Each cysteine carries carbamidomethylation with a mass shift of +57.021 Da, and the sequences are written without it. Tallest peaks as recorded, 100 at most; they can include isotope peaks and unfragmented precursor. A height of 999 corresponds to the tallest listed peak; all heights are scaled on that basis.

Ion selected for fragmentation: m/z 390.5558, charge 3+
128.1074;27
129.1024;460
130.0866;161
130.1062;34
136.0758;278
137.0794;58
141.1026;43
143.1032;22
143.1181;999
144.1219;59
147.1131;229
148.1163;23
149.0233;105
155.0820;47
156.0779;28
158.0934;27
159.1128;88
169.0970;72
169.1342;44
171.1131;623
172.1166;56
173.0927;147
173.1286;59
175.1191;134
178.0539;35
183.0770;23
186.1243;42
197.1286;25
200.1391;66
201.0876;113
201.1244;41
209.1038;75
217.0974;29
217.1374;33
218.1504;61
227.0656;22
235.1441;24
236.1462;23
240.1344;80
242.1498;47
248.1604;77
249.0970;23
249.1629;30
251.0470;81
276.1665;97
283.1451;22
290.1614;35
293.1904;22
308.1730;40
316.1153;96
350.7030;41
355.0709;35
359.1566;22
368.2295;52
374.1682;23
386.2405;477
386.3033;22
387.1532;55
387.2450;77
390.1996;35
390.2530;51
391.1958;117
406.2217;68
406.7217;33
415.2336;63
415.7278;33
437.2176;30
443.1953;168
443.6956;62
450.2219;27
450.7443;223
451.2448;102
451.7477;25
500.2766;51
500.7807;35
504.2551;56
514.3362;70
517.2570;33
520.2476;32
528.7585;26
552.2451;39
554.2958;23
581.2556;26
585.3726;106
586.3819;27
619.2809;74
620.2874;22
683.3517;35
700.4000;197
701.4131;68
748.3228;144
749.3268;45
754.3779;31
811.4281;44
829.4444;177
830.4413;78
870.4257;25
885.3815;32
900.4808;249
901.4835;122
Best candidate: VAVAEDAKPAAK [99%]
Modifications: none; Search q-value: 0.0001; Observed mass: 1168.646 Da; Order not shown by the fragments: V1-A2, P9-A10
Explained peaks: 129.1024 is y1-H2O, 130.0866 is y1-NH3, 130.1062 is y1-H2O iso1, 141.1026 is internal-PA-CO, 143.1181 is a2, 144.1219 is a2 iso1, 147.1131 is y1, 148.1163 is y1 iso1, 169.0970 is internal-PA, 171.1131 is b2, 172.1166 is b2 iso1, 173.0927 is internal-AE-CO, 183.0770 is internal-AE-H2O, 200.1391 is y2-H2O, 201.0876 is internal-AE, 201.1244 is y2-NH3, 218.1504 is y2, 240.1344 is internal-PAA, 242.1498 is internal-AVA, 293.1904 is y6++, 316.1153 is internal-AED, 350.7030 is y7++, 368.2295 is y4-H2O, 386.2405 is y4, 387.1532 is internal-AEDA, 387.2450 is y4 iso1, 406.2217 is y8-H2O++, 406.7217 is y8-H2O++ iso1, 450.7443 is y9++, 451.2448 is y9++ iso1, 451.7477 is y9++ iso2, 500.2766 is y10++, 500.7807 is y10++ iso1, 514.3362 is y5, 585.3726 is y6, 700.4000 is y7, 811.4281 is y8-H2O, 829.4444 is y8, 830.4413 is y8 iso1, 900.4808 is y9, 901.4835 is y9 iso1
Likely interfering peptide: LGIHEDSQNR (3+, m/z 390.20): 175.1191 is y1, 504.2551 is y4, 619.2809 is y5, 748.3228 is y6, 885.3815 is y7

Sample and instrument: In terms of species, the sample is from Bombyx mori. Recorded for this sample: material: whole animal; time: egg, freshly laid (white); stage: egg. Digested with trypsin. MS2 spectra: HCD, acquired on Orbitrap Exploris 480.